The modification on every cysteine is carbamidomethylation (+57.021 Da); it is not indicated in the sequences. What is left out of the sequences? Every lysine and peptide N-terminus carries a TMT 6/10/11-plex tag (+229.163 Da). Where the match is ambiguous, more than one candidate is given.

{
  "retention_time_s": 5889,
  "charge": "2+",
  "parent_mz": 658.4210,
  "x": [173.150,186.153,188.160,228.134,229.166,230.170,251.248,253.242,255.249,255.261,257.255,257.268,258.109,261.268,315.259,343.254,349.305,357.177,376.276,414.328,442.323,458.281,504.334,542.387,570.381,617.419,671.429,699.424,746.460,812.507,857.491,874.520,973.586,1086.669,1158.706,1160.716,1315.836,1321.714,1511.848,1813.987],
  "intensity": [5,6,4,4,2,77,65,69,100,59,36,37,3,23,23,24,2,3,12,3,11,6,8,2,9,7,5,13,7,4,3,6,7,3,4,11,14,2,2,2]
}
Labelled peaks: {"y1": 376.276, "y2": 504.334, "y3": 617.419, "y4": 746.460, "y5": 874.520, "y6": 973.586, "b1": 343.254, "b2": 442.323, "b3": 570.381, "b4": 699.424, "b5": 812.507, "y5-NH3": 857.491, "a1": 315.259, "a2": 414.328, "a3": 542.387, "a4": 671.429, "precursor": 1315.836, "int VQE": 357.177, "tag ion": 230.170}
Putative peptide: IVQELQK
Assignment confidence: 99%
Mods: only the fixed ones; Elemental formula: C54[13C]8H108N12[15N]2O16; Error: -0.2 ppm; Bond coverage: 6 of 6; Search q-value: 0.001; From protein: 2'-deoxynucleoside 5'-phosphate N-hydrolase 1 (DNPH1, A0A3Q2CQ07); Position in protein: 36-42; Protein's organism: Cyprinodon variegatus; Measured neutral mass: 1314.827 Da; Order not shown by the fragments: none

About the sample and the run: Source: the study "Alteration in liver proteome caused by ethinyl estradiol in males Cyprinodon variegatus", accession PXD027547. The origin of the sample is Cyprinodon variegatus. Sample details: run type: fraction series; material: liver; sex: male; TMT mix: 5 ethinyl estradiol 100 ng/L pools and 5 solvent control (DMSO) pools; time: 7 days exposure. Digestion was done with trypsin. Mass spectrometer: LTQ Orbitrap Elite.